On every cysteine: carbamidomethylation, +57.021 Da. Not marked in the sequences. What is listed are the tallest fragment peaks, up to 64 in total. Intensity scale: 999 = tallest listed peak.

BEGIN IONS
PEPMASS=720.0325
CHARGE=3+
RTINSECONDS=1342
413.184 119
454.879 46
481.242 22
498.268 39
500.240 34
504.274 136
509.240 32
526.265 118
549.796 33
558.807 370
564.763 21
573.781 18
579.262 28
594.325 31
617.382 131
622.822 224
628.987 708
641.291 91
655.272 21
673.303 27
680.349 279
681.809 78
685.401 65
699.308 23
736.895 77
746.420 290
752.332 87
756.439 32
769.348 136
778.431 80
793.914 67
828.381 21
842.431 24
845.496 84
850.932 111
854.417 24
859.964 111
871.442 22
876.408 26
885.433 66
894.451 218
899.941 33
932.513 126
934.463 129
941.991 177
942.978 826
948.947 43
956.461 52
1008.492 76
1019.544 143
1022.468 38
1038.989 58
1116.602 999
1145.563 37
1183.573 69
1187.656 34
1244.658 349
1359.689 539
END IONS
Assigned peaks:
617.382 y5
746.420 y6
845.496 y7
932.513 y8
1019.544 y9
1116.602 y10
558.807 y10 2+
1187.656 y11
594.325 y11 2+
1244.658 y12
1359.689 y13
680.349 y13 2+
736.895 y14 2+
793.914 y15 2+
850.932 y16 2+
894.451 y17 2+
942.978 y18 2+
628.987 y18 3+
549.796 y10-H2O 2+
842.431 y16-NH3 2+
885.433 y17-H2O 2+
934.463 y18-NH3 2+
500.240 PSSVE internal
526.265 PSNNI internal
641.291 PSNNID internal
Call: SSVPSNNIDGAPSSVELSKNR
Reliability: very strong, 99%
Modifications: none; Calculated monoisotopic mass: 2157.0662 Da; Bond coverage: 14 of 20; Stretches of unproven order: S1-V3, L17-R21

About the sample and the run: The sample was prepared from Arabidopsis thaliana. Sample conditions: material: rosette leaf, StrepTactin affinity eluate. Digestion of the proteins employed trypsin. Which instrument? Q Exactive.